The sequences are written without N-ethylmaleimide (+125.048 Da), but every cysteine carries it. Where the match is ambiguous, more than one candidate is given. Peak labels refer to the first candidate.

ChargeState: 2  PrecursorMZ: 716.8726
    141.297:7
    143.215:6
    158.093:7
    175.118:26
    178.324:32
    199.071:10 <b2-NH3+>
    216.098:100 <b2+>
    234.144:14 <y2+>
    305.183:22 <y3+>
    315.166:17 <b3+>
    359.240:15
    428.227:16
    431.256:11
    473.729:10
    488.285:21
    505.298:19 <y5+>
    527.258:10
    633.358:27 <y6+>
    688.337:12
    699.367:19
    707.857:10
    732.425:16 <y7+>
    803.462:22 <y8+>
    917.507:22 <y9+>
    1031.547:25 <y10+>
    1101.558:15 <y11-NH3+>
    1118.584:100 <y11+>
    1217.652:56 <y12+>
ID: SQVSNNAVQTVASK
Confidence: 0.99
PTMs: none
Calculated mass: 1431.7318 Da
Precursor mass error: -0.8 ppm
Backbone bonds with an ion: 10 of 13
Protein's organism: Rhodotorula toruloides
Cleavage: one end was not made by the enzyme

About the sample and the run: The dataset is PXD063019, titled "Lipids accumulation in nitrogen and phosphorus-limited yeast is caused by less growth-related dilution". The study's record names Yarrowia lipolytica and Rhodotorula toruloides. Conditions of this sample: strain: IFO0880; material: cells; method: label-free data-dependent acquisition, Orbitrap Fusion Lumos. For digestion, trypsin was used. Fragmented by HCD.